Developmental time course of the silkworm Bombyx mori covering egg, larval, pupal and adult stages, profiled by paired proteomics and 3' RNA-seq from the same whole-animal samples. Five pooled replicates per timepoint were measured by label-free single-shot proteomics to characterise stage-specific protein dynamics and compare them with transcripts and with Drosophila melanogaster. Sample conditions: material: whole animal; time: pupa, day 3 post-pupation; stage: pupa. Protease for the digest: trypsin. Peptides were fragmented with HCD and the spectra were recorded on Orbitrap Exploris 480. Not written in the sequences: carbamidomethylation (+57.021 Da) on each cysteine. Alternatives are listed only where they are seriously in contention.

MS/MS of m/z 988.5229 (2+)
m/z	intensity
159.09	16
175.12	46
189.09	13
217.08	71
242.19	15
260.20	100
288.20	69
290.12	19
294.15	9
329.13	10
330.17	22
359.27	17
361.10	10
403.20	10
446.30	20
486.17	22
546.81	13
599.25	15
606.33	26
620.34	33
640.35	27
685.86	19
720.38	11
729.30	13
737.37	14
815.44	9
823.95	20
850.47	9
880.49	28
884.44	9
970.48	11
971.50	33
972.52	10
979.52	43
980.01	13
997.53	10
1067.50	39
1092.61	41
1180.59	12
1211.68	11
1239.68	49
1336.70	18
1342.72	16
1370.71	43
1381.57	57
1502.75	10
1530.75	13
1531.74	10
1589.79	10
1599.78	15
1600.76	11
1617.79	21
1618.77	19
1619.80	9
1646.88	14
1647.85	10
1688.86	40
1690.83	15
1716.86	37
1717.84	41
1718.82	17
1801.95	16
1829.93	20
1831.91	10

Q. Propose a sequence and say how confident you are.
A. SELPGRPLELFMCSVLK
Confidence in the match: 0.99
Competing matches: none

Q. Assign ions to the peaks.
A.
260.20,y2
359.27,y3
446.30,y4
606.33,y5
737.37,y6
884.44,y7
997.53,y8
1336.70,y11
1646.88,y14
823.95,y14(2+)
880.49,y15(2+)
217.08,b2
330.17,b3
640.35,b6
979.52,b9
1092.61,b10
546.81,b10(2+)
1239.68,b11
620.34,b11(2+)
1370.71,b12
685.86,b12(2+)
1530.75,b13
1617.79,b14
1716.86,b15
1829.93,b16
242.19,y2-18
815.44,y14-17(2+)
720.38,b7-17
1599.78,b14-18
1600.76,b14-17
189.09,a2
1211.68,a11
1342.72,a12
1502.75,a13
1589.79,a14
1688.86,a15
980.01,p-17(2+)

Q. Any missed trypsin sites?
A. The peptide contains none.

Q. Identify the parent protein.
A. small monomeric GTPase (101735890, A0A8R1WN97), residues 161 to 177.

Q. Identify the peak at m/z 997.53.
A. The peak at m/z 997.53 belongs to y8, i.e. the last 8 residues (LFMCSVLK), charge 1+.

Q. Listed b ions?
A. b2, b3, b6, b9, b10, b11, b12, b13, b14, b15 and b16.